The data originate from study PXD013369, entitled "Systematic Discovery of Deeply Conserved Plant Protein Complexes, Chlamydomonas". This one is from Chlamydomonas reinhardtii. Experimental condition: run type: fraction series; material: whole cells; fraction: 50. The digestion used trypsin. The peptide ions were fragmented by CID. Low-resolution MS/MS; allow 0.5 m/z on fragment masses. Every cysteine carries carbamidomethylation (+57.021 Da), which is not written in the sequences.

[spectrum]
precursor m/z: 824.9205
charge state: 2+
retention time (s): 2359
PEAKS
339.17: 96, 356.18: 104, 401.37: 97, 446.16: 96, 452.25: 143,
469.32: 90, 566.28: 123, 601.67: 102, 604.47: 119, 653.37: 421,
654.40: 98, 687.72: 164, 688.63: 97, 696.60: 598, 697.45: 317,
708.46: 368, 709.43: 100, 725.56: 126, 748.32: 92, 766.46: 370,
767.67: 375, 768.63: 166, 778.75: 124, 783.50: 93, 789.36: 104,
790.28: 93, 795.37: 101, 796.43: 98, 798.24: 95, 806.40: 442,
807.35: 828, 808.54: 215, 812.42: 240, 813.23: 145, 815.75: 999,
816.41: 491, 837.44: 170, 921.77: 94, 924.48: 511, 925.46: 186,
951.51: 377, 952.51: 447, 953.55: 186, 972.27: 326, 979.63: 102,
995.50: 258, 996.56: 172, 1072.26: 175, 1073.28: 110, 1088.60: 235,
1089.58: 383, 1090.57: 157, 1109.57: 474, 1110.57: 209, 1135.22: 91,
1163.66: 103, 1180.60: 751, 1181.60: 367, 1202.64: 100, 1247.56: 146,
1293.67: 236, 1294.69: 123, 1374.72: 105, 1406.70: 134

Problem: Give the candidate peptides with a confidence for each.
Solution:
#1 QNLIANASALSTSCAK: confident, 98%

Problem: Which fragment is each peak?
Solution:
| m/z | ion |
|---|---|
| 815.75 | prec-18(2+) |
| 1180.60 | y12 |
| 924.48 | y9 |
| 1109.57 | y11 |
| 653.37 | y6 |
| 766.46 | y7 |
| 708.46 | b7-17 |
| 1181.60 | y12 isotope |
| 995.50 | y10 |
| 812.42 | b8 |
| 1293.67 | y13 |
| 1110.57 | y11 isotope |
| 925.46 | y9 isotope |
| 837.44 | y8 |
| 813.23 | b8 isotope |
| 452.25 | b4-17 |
| 1406.70 | y14 |
| 725.56 | b7 |
| 1294.69 | y13 isotope |
| 566.28 | y5 |
| 356.18 | b3 |
| 979.63 | b10-17 |
| 795.37 | b8-17 |
| 709.43 | b7-17 isotope |
| 654.40 | b6 |
| 339.17 | b3-17 |
| 469.32 | b4 |

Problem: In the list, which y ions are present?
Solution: y5, y6, y7, y8, y9, y10, y11, y12, y13 and y14.

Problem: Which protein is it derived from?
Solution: Protein phosphatase 1 regulatory subunit 7 (CHLRE_05g234655v5, A8JDZ2), residues 54 to 69.

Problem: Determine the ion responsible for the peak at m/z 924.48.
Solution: m/z: 924.48 | Ion: y9 | Description: the last 9 residues (SALSTSCAK), charge 1+